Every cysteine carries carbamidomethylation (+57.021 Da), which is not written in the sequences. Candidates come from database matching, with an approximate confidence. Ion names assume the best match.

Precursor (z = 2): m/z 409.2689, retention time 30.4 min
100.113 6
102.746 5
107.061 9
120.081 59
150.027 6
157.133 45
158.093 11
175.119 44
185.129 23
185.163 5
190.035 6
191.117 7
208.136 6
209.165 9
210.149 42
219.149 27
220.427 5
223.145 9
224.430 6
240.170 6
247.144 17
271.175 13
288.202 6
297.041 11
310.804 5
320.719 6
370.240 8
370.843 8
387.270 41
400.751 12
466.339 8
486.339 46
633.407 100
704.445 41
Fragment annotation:
ion	m/z
y1	175.119
y2	288.202
y3	387.270
y4	486.339
y5	633.407
y6	704.445
b2	185.129
y1-NH3	158.093
y2-NH3	271.175
y3-NH3	370.240
a2	157.133
precursor-NH3^2+	400.751
internal FV-CO	219.149
internal FV	247.144
imm F	120.081
Rank 1: LAFVVLR [0.99]
Calculated mass: 816.5222 Da | Error: +1.3 ppm | Intensity explained: 75% | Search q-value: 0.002 | From protein: aspartate--tRNA ligase (ACA1_062480, L8GWY1) | Protein positions: 154-160 | Stretches of unproven order: none

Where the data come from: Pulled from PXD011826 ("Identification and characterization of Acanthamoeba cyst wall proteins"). Sampled organism(s): Acanthamoeba castellanii str. Neff. Recorded for this sample: strain: Neff; material: purified mature cyst walls. Protein digestion was performed with trypsin.